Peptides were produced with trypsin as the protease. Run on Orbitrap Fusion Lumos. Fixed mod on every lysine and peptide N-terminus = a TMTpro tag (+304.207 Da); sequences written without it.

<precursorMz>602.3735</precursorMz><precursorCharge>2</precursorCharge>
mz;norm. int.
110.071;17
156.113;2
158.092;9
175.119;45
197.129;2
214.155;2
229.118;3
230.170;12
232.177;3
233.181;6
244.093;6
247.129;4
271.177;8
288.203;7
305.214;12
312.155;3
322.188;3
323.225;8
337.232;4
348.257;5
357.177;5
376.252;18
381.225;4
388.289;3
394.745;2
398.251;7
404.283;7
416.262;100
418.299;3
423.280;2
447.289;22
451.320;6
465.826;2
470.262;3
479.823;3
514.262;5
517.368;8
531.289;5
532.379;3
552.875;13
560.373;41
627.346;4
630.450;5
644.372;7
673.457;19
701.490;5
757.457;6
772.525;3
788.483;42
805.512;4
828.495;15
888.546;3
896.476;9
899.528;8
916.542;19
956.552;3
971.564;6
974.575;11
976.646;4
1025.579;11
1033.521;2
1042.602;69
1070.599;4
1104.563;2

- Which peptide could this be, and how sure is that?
  AALLDQIR [firm]

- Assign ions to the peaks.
  416.262 y3; 175.119 y1; 788.483 b5; 560.373 b3; 447.289 b2; 673.457 b4; 916.542 b6; 376.252 b1; 828.495 y7; 305.214 intact tag; 158.092 y1-NH3; 271.177 y2-NH3; 288.203 y2; 398.251 y3-H2O; 644.372 y5; 757.457 y6; 244.093 int DQ; 531.289 y4; 348.257 a1; 357.177 int LDQ; 514.262 y4-NH3; 627.346 y5-NH3; 532.379 a3; 229.118 int LD; 888.546 a6; 470.262 int LLDQ